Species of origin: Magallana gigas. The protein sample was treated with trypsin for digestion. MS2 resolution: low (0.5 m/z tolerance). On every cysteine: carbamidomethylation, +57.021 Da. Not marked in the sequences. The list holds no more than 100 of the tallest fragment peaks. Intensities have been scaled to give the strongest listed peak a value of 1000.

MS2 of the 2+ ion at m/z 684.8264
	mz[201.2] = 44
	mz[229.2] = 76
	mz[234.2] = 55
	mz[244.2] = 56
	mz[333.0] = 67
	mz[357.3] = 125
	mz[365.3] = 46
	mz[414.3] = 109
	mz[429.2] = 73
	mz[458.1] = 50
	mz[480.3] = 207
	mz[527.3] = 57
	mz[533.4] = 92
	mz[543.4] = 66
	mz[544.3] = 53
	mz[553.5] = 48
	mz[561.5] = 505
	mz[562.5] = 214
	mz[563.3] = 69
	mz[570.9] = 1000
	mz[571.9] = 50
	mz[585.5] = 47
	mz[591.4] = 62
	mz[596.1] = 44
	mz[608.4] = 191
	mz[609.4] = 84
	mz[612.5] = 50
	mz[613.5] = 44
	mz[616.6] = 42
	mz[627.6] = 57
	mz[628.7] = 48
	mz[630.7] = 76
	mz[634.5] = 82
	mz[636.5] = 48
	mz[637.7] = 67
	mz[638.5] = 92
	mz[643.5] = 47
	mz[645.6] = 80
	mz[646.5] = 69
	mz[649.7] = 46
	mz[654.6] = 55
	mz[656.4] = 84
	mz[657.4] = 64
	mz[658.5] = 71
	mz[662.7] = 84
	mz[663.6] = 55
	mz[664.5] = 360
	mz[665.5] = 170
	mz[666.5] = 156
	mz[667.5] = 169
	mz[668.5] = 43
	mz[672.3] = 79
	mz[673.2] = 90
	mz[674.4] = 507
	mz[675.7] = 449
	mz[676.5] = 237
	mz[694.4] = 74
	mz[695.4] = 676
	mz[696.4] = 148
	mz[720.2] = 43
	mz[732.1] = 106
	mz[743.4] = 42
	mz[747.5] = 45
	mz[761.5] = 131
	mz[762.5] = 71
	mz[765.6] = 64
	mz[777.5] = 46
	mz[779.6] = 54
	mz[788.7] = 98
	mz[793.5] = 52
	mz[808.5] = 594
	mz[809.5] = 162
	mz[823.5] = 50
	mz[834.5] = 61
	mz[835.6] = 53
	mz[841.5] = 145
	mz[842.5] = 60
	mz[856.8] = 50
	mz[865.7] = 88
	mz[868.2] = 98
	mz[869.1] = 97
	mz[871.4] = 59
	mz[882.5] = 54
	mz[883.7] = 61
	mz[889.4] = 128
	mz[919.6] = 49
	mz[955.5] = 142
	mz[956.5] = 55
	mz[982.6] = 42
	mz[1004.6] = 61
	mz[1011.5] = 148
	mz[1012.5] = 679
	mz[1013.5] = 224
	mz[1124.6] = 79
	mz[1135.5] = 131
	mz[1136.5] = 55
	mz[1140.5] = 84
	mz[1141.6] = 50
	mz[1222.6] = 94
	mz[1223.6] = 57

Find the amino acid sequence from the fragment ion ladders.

The neutral mass calculated from the precursor m/z 684.8264 and charge 2+ is 1367.638 Da.

y series, C-terminal end first, starting from the mass of water plus a proton (19.018):
y2 234.2: +215.2 = a gap that could be K/Q + S, or N + T
y3 365.3: +131.1 = M
y4 480.3: +115.0 = D
y5 608.4: +128.1 = K/Q
y6 695.4: +87.0 = S
y7 808.5: +113.1 = L/I
y8 955.5: +147.0 = F
y9 1012.5: +57.0 = G
y10 1140.5: +128.0 = K/Q
From: last y ion; to: whole peptide (MH+); difference: 228.1 = a gap that could be D + L/I, or E + V, or M + P, or N + N

For the b series, read from the N-terminus and start from a proton (1.007):
b2 229.2: +228.2 = a gap that could be D + L/I, or E + V, or M + P, or N + N
b3 357.3: +128.1 = K/Q
b4 414.3: +57.0 = G
b5 561.5: +147.2 = F
b6 674.4: +112.9 = L/I
b7 761.5: +87.1 = S
b8 889.4: +127.9 = K/Q
b9 1004.6: +115.2 = D
b10 1135.5: +130.9 = M
b11 1222.6: +87.1 = S
From the last b ion to the whole peptide (MH+ - H2O): 128.0 = K/Q

What the steps support is <gap 228.2>(K/Q)GFLS(K/Q)DMS(K/Q); they leave the rest open. Any L could be I.

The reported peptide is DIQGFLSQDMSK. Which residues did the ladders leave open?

DI accounts for the 228.2 gap (calc. 228.111).
The whole peptide comes to 1367.639 Da, against 1367.638 measured.

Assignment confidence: firm, 99%
Peaks accounted for: 201.2 = a2, 229.2 = b2, 234.2 = y2, 357.3 = b3, 365.3 = y3, 414.3 = b4, 480.3 = y4, 533.4 = a5, 543.4 = b5-H2O, 561.5 = b5, 562.5 = b5 iso1, 570.9 = y10 2+, 591.4 = y5-NH3, 608.4 = y5, 609.4 = y5 iso1, 656.4 = b6-H2O, 674.4 = b6, 695.4 = y6, 696.4 = y6 iso1, 743.4 = b7-H2O, 761.5 = b7, 762.5 = b7 iso1, 808.5 = y7, 809.5 = y7 iso1, 871.4 = b8-H2O, 889.4 = b8, 955.5 = y8, 956.5 = y8 iso1, 1004.6 = b9, 1012.5 = y9, 1013.5 = y9 iso1, 1135.5 = b10, 1136.5 = b10 iso1, 1140.5 = y10, 1141.6 = y10 iso1, 1222.6 = b11, 1223.6 = b11 iso1